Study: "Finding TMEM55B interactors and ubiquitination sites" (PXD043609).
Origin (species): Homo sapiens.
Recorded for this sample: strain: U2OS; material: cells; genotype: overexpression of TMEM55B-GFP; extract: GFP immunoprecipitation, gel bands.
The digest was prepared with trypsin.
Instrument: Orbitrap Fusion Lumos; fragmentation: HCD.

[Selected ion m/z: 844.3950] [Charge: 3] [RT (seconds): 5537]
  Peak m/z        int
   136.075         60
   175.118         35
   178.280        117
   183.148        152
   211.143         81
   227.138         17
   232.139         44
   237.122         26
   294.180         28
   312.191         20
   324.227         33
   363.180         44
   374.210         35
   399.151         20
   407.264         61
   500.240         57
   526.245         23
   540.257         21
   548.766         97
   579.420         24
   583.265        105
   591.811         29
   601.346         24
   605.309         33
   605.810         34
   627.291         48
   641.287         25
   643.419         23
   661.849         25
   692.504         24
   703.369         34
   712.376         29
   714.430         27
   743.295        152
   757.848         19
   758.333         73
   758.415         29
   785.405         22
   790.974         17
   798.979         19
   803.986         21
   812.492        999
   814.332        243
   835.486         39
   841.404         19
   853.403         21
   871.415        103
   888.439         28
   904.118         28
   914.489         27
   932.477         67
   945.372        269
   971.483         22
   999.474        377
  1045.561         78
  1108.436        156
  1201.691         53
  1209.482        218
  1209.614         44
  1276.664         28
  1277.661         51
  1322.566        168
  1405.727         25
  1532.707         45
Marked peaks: 175.12 = y1 +R; 232.14 = y2 +G; 363.18 = y3 +M; 526.25 = y4 +Y; 583.27 = y5 +G; 743.30 = y6 +C(+57.02); 814.33 = y7 +A; 945.37 = y8 +M; 1108.44 = y9 +Y; 1209.48 = y10 +T; 1322.57 = y11 +L; 1532.71 = y13 +PI; 627.29 = b6; 758.33 = b7 +M; 871.42 = b8 +L; 999.47 = b9 +Q; 500.24 = b9^2; 548.77 = b10^2 +P; 1209.61 = b11 +I; 605.31 = b11^2; 661.85 = b12^2 +L; 712.38 = b13^2 +T; 757.85 = y13-H2O^2; 853.40 = b8-H2O; 540.26 = b10-NH3^2; 1405.73 = b13-H2O; 703.37 = b13-H2O^2; 971.48 = a9; 183.15 = int(PI-CO); 211.14 = int(PI); 324.23 = int(PIL); 136.08 = immonium Y; 605.81 = b11^2 iso1
ID: ASTVHMMLQPILTYMAC(+57.02)GYMGR, high, 99%
Mods: carbamidomethylation on C17
Chemical formula: C109H175N29O30S5
Precursor error: -1.2 ppm
Species: Homo sapiens
Precursor neutral mass: 2530.163 Da